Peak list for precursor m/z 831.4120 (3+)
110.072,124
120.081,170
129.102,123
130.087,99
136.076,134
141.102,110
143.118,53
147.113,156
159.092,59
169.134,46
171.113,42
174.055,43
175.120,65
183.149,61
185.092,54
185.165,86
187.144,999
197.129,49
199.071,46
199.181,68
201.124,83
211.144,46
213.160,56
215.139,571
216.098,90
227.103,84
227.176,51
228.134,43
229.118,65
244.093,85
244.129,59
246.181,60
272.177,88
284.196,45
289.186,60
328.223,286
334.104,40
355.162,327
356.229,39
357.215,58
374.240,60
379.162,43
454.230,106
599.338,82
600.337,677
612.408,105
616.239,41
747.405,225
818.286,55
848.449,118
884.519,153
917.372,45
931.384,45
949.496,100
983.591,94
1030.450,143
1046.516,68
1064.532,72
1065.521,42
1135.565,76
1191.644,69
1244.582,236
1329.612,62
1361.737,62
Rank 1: TILVYAEHDSDLADTTFPEQVK - 99%
Modified residues: none; Molecular formula: C111H170N26O39; Theoretical neutral mass: 2491.2118 Da; Precursor mass error: +0.9 ppm; Matched intensity: 72%; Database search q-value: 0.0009; Order taken from the database: T1-I2, V4-D11, P18-E19
Ions assigned: y1 +K = 147.11, y2 +V = 246.18, y3 +Q = 374.24, y5 +PE = 600.34, y6 +F = 747.41, y7 +T = 848.45, y8 +T = 949.50, y9 +D = 1064.53, y10 +A = 1135.57, b2 +TI = 215.14, b3 +L = 328.22, b11 = 1244.58, y1-H2O = 129.10, y1-NH3 = 130.09, y3-H2O = 356.23, y3-NH3 = 357.22, y9-H2O = 1046.52, b2-H2O = 197.13, a2 = 187.14, internal-LV-CO = 185.17, internal-IL-CO = 199.18, internal-DL-CO = 201.12, internal-LV = 213.16, internal-PE = 227.10, internal-IL = 227.18, internal-QV = 228.13, internal-DL = 229.12, internal-PEQ = 355.16, internal-PEQV = 454.23, immonium H = 110.07, immonium F = 120.08, immonium Y = 136.08

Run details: The study covers Spodoptera frugiperda and Trichoplusia ni. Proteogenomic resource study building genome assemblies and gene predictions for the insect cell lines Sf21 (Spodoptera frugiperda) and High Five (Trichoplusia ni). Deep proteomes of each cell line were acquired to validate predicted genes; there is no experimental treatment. The sample: strain: Sf21; material: cells; extract: tryptic peptides, high pH reversed-phase prefractionated; method: MaxQuant Andromeda peak list, HCD FTMS. The proteins underwent trypsin digestion. Fragment peaks have been charge-reduced to 1+ wherever their charge could be determined.